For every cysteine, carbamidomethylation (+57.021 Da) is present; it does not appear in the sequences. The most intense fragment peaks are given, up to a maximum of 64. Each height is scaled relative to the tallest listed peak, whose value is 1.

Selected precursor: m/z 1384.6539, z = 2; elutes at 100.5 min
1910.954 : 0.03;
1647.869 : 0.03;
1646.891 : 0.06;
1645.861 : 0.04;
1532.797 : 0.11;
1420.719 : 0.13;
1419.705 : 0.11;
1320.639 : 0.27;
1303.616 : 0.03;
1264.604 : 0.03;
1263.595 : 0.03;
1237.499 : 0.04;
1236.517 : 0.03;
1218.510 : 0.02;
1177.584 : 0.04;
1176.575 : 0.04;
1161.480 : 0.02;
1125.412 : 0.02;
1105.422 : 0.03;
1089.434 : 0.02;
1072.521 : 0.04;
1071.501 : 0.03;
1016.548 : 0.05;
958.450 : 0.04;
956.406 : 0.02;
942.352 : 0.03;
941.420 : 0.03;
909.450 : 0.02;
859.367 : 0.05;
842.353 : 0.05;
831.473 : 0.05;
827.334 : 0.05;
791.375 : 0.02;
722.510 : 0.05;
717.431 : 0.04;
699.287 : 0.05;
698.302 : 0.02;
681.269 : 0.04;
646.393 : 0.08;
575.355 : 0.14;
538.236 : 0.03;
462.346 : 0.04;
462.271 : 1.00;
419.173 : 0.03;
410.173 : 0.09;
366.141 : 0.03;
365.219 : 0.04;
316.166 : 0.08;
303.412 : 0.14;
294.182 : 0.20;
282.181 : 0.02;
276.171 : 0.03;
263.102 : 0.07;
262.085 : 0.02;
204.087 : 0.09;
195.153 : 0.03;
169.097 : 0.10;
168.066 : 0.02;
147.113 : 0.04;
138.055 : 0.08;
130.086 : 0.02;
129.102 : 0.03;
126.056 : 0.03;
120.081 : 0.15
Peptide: FDFMGTCTYLLVGSCGQNAALPAFK
Confidence: 0.99
Lower-ranked matches: none
Molecular formula: C124H186N30O36S3
Theoretical neutral mass: 2767.2808 Da
Matched intensity: 72%
Backbone bonds with an ion: 17 of 24
From protein: Mucin-2 (Fcgbp, E9Q9C6)
Measured neutral mass: 2767.293 Da
Peak assignments: 462.271 -> y4+, 1320.639 -> y13+, 294.182 -> y2+, 120.081 -> imm(F), 575.355 -> y5+, 1420.719 -> y14+ isotope, 1419.705 -> y14+, 1532.797 -> y15+, 169.097 -> int PA, 410.173 -> b3+, 316.166 -> int PAF, 646.393 -> y6+, 263.102 -> b2+, 831.473 -> y8+, 1016.548 -> y10+, 699.287 -> b6+, 717.431 -> y7+, 681.269 -> b6-H2O+, 147.113 -> y1+, 365.219 -> y3+, 1177.584 -> y11+ isotope, 1176.575 -> y11+, 1645.861 -> y16+, 129.102 -> y1-H2O+, 1303.616 -> y13-NH3+, 1236.517 -> b10+, 942.352 -> b8-H2O+, 276.171 -> y2-H2O+, 1105.422 -> b9-H2O+, 538.236 -> int CTYL, 130.086 -> y1-NH3+, 282.181 -> int ALP, 262.085 -> int TC

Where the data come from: The study covers Homo sapiens and Mus musculus. The proteins underwent trypsin digestion. Fragmentation was carried out by HCD.